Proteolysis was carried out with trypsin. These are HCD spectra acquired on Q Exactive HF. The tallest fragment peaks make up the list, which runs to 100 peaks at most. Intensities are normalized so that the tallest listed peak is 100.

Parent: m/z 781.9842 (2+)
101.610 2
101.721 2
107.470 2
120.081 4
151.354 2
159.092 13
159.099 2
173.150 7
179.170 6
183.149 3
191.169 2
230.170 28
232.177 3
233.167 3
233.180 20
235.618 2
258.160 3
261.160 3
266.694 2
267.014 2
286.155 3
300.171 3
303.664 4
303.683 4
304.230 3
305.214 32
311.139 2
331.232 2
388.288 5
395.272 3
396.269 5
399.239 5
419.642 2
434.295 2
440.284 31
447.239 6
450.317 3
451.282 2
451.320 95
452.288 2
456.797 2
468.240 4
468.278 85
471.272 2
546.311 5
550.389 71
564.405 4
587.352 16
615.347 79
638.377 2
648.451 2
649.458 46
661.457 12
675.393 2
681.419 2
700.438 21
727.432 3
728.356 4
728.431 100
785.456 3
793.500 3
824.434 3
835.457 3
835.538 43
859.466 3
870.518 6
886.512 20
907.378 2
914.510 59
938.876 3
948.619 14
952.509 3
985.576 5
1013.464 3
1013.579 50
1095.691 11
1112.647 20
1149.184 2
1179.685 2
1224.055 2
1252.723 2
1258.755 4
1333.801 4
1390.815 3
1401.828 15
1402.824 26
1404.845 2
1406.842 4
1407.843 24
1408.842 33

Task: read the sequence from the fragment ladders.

Precursor at m/z 781.9842 and 2+, hence neutral mass 1561.954 Da.

Start at 19.018 (water plus a proton) and follow the y series from the C-terminus:
y1 451.320: +432.302 = K(+304.21)
y2 550.389: +99.069 = V
y3 649.458: +99.069 = V
y4 835.538: +186.080 = W
y5 948.619: +113.081 = L/I
y6 1095.691: +147.072 = F
From the last y ion to the whole peptide (MH+): 467.27 = Y with the terminal +304.21

Reading from the N-terminal end, the b series starts at a proton (1.007):
b1 468.278: +467.271 = Y with the terminal +304.21
b2 615.347: +147.069 = F
b3 728.431: +113.084 = L/I
b4 914.510: +186.079 = W
b5 1013.579: +99.069 = V
b6 1112.647: +99.068 = V
Delta (MH+ - H2O - last b): 432.30 = K(+304.21)

The sequence assigned to this spectrum is [TMTpro]-YFLWVVK[TMTpro], and its computed mass is 1561.952 Da. Caveat: nothing in these steps tells L from I.

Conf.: very high
Peak assignments: b3 = 728.431, y1 = 451.320, b1 = 468.278, b2 = 615.347, y2 = 550.389, b4 = 914.510, b5 = 1013.579, y3 = 649.458, y4 = 835.538, cleaved tag = 305.214, a1 = 440.284, a3 = 700.438, a4 = 886.512, b6 = 1112.647, a2 = 587.352, y5 = 948.619, imm. W = 159.092, y6 = 1095.691, int. FLW = 447.239, int. FLWV = 546.311, int. LWV = 399.239, imm. F = 120.081, int. WV-CO = 258.160, int. FL-CO = 233.167, int. FL = 261.160, int. LW = 300.171, int. WV = 286.155, y1-NH3 = 434.295